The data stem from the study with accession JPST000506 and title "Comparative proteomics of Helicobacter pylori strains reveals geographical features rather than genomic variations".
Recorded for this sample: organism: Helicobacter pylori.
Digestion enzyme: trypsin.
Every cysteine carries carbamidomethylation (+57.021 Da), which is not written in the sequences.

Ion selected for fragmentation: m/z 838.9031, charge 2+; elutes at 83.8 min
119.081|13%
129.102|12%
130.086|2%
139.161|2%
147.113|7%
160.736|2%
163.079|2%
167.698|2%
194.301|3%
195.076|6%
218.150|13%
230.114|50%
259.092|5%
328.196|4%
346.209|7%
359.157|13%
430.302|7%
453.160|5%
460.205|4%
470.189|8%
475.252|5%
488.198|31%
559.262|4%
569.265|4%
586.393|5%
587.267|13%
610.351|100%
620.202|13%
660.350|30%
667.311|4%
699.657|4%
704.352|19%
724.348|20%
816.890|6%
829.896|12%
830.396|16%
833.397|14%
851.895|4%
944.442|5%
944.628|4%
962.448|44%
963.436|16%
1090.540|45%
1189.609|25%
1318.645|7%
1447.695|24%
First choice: EQESIKEETQEQAK (very high, 98%)
Modifications: none
Monoisotopic mass: 1675.7901 Da
Precursor mass error: +0.9 ppm
Intensity explained: 50%
Backbone bonds with an ion: 8 of 13
From protein: Poly E-rich protein (HG562_01865, A0AAE7P663)
Measured neutral mass: 1675.792 Da
Explained peaks: 129.102: y1-H2O | 130.086: y1-NH3 | 147.113: y1 | 218.150: y2 | 230.114: a2 | 259.092: internal-EE | 328.196: y3-H2O | 346.209: y3 | 359.157: a3 | 475.252: y4 | 488.198: internal-EETQ | 587.267: b5 | 704.352: y6 | 829.896: precursor-H2O 2+ | 830.396: precursor-NH3 2+ | 833.397: y7 | 944.442: y8-H2O | 962.448: y8 | 1090.540: y9